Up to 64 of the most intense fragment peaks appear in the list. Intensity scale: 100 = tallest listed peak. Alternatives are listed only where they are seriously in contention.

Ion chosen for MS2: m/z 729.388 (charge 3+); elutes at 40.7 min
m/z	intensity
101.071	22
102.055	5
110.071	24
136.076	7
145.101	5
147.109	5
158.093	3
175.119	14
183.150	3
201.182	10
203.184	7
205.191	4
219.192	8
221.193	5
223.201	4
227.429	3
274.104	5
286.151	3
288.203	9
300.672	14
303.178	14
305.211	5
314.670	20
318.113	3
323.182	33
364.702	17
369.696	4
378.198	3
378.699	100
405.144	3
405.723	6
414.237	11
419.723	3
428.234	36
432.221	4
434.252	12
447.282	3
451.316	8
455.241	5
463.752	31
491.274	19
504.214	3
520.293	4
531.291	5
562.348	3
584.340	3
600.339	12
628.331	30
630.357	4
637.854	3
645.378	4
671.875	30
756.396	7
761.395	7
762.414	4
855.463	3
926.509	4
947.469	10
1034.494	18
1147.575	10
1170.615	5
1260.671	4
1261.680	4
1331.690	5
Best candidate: [iTRAQ8plex]-EGHQVALLSGEMVVEQR
Probability correct: 0.99
Could also be: -
PTMs: an iTRAQ 8-plex tag on the N-terminus; Elemental formula: C86[13C]7H156N27[15N]O30S; Calculated monoisotopic mass: 2185.1468 Da; Matched intensity: 68%; Cleavages seen: 15 of 16; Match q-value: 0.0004; Order not fixed by the main ion series: G10-E11
What each peak is:
101.071	22	imm(Q)
102.055	5	imm(E)
110.071	24	imm(H)
136.076	7	n/a
145.101	5	n/a
147.109	5	n/a
158.093	3	y1-NH3
175.119	14	y1
183.150	3	n/a
201.182	10	n/a
203.184	7	n/a
205.191	4	n/a
219.192	8	n/a
221.193	5	n/a
223.201	4	n/a
227.429	3	n/a
274.104	5	int SGE
286.151	3	y2-NH3
288.203	9	n/a
300.672	14	n/a
303.178	14	y2
305.211	5	intact tag
314.670	20	b3^2
318.113	3	int GEM
323.182	33	n/a
364.702	17	n/a
369.696	4	b4-H2O^2
378.198	3	n/a
378.699	100	b4^2
405.144	3	int SGEM
405.723	6	n/a
414.237	11	n/a
419.723	3	b5-NH3^2
428.234	36	b5^2
432.221	4	y3
434.252	12	b1
447.282	3	n/a
451.316	8	n/a
455.241	5	b6-NH3^2
463.752	31	b6^2
491.274	19	b2
504.214	3	n/a
520.293	4	b7^2
531.291	5	y4
562.348	3	n/a
584.340	3	n/a
600.339	12	a3
628.331	30	b3
630.357	4	y5
637.854	3	n/a
645.378	4	n/a
671.875	30	n/a
756.396	7	b4
761.395	7	y6
762.414	4	n/a
855.463	3	b5
926.509	4	b6
947.469	10	y8
1034.494	18	y9
1147.575	10	y10
1170.615	5	n/a
1260.671	4	y11
1261.680	4	y11 M+1
1331.690	5	y12

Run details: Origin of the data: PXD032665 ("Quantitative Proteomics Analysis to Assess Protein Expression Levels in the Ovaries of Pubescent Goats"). Sample source (organism): Capra hircus. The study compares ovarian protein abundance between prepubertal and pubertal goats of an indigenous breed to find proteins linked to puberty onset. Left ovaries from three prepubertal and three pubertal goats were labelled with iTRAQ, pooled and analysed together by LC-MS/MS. Recorded for this sample: strain: Anhui white goat; material: ovary; itraq mix: prepubertal and pubertal ovaries. The enzyme used for digestion was trypsin. MS used: Q Exactive HF.